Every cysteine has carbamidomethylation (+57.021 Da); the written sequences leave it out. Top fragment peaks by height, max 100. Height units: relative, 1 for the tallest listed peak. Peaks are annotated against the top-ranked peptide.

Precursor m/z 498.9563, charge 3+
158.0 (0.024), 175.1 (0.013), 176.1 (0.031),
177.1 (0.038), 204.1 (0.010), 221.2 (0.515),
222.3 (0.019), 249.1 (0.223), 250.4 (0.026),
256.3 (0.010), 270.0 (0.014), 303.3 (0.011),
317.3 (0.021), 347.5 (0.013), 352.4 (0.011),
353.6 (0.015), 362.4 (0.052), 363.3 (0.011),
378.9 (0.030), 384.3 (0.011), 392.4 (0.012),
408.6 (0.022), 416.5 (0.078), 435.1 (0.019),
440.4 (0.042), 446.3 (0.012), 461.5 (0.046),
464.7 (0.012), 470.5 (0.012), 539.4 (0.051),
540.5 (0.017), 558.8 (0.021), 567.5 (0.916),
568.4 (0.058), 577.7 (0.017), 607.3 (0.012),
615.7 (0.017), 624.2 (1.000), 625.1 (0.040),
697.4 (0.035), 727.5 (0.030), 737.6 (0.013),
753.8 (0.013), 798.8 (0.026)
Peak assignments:
440.4	y3 +HQR
539.4	y4 +V
461.5	y7^2 +RLL
567.5	y9^2 +PD
624.2	y10^2 +L
416.5	y10^3
697.4	y11^2 +F
249.1	b2 +TF
362.4	b3 +L
221.2	a2
363.3	b3+i
540.5	y4+i
ID: TFLPDRLLVHQR
Reliability: 50%
Competing matches: TFLPDRLIVHQR (50%)
The I/L forms fit the peaks equally well.

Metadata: Species: Sus scrofa domesticus. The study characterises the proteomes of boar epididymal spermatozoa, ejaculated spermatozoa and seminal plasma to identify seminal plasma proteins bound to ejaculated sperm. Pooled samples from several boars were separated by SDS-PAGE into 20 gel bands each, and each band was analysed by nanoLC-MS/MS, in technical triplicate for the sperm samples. The sample: strain: Pietrain; material: epididymal spermatozoa; health: mature fertile; fraction: gel band 18; extract: SDS extraction, SDS-PAGE in-gel tryptic digest. Protease: trypsin. MS/MS on LTQ Orbitrap Velos, fragmentation by CID. Fragment masses are of low resolution, good to about 0.5 m/z.